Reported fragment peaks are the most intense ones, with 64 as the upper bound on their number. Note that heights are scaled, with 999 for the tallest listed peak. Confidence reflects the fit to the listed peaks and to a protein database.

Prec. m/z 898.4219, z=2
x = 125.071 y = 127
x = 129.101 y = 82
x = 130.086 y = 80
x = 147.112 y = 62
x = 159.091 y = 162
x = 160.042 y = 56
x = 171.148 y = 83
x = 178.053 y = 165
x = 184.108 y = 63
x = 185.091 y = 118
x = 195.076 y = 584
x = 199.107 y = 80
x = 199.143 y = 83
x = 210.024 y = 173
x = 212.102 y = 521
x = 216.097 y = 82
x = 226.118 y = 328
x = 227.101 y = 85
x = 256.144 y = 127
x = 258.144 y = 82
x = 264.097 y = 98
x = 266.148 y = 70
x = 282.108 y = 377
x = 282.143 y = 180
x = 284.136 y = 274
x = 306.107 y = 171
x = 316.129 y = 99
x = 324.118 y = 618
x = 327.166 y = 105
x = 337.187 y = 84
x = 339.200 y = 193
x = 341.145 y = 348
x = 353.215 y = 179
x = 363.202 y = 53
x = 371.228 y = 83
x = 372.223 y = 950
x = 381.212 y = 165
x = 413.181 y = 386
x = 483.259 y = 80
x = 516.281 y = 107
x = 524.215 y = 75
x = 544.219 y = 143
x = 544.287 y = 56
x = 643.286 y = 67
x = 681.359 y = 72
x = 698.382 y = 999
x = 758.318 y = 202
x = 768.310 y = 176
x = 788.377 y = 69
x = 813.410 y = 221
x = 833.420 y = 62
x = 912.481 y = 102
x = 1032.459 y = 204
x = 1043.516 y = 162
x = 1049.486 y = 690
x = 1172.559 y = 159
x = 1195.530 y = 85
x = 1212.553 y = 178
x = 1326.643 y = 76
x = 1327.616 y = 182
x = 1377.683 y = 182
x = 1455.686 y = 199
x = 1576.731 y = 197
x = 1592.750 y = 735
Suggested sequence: NPEPWEMVDPTQPQK (prob. 99%)
PTMs: none
Formula: C79H118N20O26S
Monoisotopic mass: 1794.8247 Da
Precursor error: +2.5 ppm
Bonds covered: 9 of 14
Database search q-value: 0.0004
Source protein: Normal mucosa of esophagus-specific gene 1 protein (Nmes1, Q810Q5)
Residues: 47-61
Residues the ladder does not order: N1-P2, P4-W5, P10-Q12, P13-Q14
Fragment matches:
x = 125.071 y = 127 ann = none
x = 129.101 y = 82 ann = y1-18
x = 130.086 y = 80 ann = y1-17
x = 147.112 y = 62 ann = y1
x = 159.091 y = 162 ann = immonium W
x = 160.042 y = 56 ann = none
x = 171.148 y = 83 ann = none
x = 178.053 y = 165 ann = none
x = 184.108 y = 63 ann = a2
x = 185.091 y = 118 ann = none
x = 195.076 y = 584 ann = b2-17
x = 199.107 y = 80 ann = PT internal
x = 199.143 y = 83 ann = none
x = 210.024 y = 173 ann = none
x = 212.102 y = 521 ann = b2
x = 216.097 y = 82 ann = none
x = 226.118 y = 328 ann = QP internal
x = 227.101 y = 85 ann = PE internal
x = 256.144 y = 127 ann = PW-28 internal
x = 258.144 y = 82 ann = y2-17
x = 264.097 y = 98 ann = none
x = 266.148 y = 70 ann = none
x = 282.108 y = 377 ann = none
x = 282.143 y = 180 ann = none
x = 284.136 y = 274 ann = PW internal
x = 306.107 y = 171 ann = none
x = 316.129 y = 99 ann = WE internal
x = 324.118 y = 618 ann = b3-17
x = 327.166 y = 105 ann = PTQ internal
x = 337.187 y = 84 ann = none
x = 339.200 y = 193 ann = none
x = 341.145 y = 348 ann = b3
x = 353.215 y = 179 ann = none
x = 363.202 y = 53 ann = none
x = 371.228 y = 83 ann = none
x = 372.223 y = 950 ann = y3
x = 381.212 y = 165 ann = none
x = 413.181 y = 386 ann = EPW internal
x = 483.259 y = 80 ann = y4-17
x = 516.281 y = 107 ann = none
x = 524.215 y = 75 ann = none
x = 544.219 y = 143 ann = PWEM internal
x = 544.287 y = 56 ann = none
x = 643.286 y = 67 ann = PWEMV internal
x = 681.359 y = 72 ann = y6-17
x = 698.382 y = 999 ann = y6
x = 758.318 y = 202 ann = PWEMVD internal
x = 768.310 y = 176 ann = none
x = 788.377 y = 69 ann = none
x = 813.410 y = 221 ann = y7
x = 833.420 y = 62 ann = none
x = 912.481 y = 102 ann = y8
x = 1032.459 y = 204 ann = none
x = 1043.516 y = 162 ann = y9
x = 1049.486 y = 690 ann = none
x = 1172.559 y = 159 ann = y10
x = 1195.530 y = 85 ann = none
x = 1212.553 y = 178 ann = none
x = 1326.643 y = 76 ann = none
x = 1327.616 y = 182 ann = none
x = 1377.683 y = 182 ann = none
x = 1455.686 y = 199 ann = y12
x = 1576.731 y = 197 ann = none
x = 1592.750 y = 735 ann = none

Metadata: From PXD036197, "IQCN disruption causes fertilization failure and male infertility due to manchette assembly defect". The sample was prepared from Mus musculus. Recorded for this sample: strain: C57BL/6J; material: testis; time: 8 weeks of age; extract: calmodulin immunoprecipitation eluate. Digested with trypsin. The data come from Q Exactive HF. Note that fragments of known charge are reported as if singly charged.